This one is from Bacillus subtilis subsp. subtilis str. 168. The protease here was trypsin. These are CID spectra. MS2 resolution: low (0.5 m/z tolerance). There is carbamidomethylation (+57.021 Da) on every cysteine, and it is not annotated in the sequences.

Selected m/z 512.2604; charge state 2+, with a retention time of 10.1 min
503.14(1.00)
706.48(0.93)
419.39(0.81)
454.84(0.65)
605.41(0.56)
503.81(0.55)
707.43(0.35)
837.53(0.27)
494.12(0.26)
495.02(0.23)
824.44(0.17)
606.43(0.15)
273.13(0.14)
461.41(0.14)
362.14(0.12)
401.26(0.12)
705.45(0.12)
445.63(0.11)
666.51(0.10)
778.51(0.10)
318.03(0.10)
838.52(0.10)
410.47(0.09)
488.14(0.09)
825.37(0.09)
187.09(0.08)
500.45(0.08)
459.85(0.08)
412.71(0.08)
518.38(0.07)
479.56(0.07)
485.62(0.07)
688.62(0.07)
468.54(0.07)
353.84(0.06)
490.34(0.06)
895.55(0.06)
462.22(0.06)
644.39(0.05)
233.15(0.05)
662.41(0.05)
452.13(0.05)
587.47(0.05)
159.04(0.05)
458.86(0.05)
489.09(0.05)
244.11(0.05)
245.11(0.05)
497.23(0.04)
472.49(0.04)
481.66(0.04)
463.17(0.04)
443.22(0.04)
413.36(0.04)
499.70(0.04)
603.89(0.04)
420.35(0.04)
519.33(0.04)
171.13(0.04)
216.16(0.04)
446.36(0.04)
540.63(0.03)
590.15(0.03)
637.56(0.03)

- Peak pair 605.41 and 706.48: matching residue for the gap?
  A difference of 101.07 is observed; it matches threonine (T), residue mass 101.05.

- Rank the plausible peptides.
  DAMTSGVSKK
Reliability: 99%

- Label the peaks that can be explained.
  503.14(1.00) parent-H2O²⁺
706.48(0.93) y7
419.39(0.81) y8²⁺ or b4
454.84(0.65) y9²⁺
605.41(0.56) y6
503.81(0.55) unknown
707.43(0.35) y7 M+1
837.53(0.27) y8
494.12(0.26) unknown
495.02(0.23) unknown
824.44(0.17) unknown
606.43(0.15) y6 M+1
273.13(0.14) unknown
461.41(0.14) y4
362.14(0.12) unknown
401.26(0.12) b4-H2O
705.45(0.12) unknown
445.63(0.11) unknown
666.51(0.10) unknown
778.51(0.10) unknown
318.03(0.10) b3
838.52(0.10) y8 M+1
410.47(0.09) y8-H2O²⁺
488.14(0.09) b5-H2O
825.37(0.09) unknown
187.09(0.08) b2
500.45(0.08) y5-H2O
459.85(0.08) unknown
412.71(0.08) unknown
518.38(0.07) y5
479.56(0.07) unknown
485.62(0.07) unknown
688.62(0.07) unknown
468.54(0.07) unknown
353.84(0.06) y7²⁺
490.34(0.06) unknown
895.55(0.06) unknown
462.22(0.06) y4 M+1
644.39(0.05) b7-H2O
233.15(0.05) unknown
662.41(0.05) b7
452.13(0.05) unknown
587.47(0.05) y6-H2O
159.04(0.05) a2
458.86(0.05) unknown
489.09(0.05) unknown
244.11(0.05) unknown
245.11(0.05) unknown
497.23(0.04) unknown
472.49(0.04) unknown
481.66(0.04) unknown
463.17(0.04) unknown
443.22(0.04) unknown
413.36(0.04) unknown
499.70(0.04) unknown
603.89(0.04) unknown
420.35(0.04) unknown
519.33(0.04) unknown
171.13(0.04) unknown
216.16(0.04) unknown
446.36(0.04) unknown
540.63(0.03) unknown
590.15(0.03) unknown
637.56(0.03) unknown

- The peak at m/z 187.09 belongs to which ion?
  Peak at m/z 187.09, assigned b2: the first 2 residues (DA), charge 1+.

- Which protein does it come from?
  HTH-type transcriptional regulator SinR (sinR, P06533), residues 84 to 93.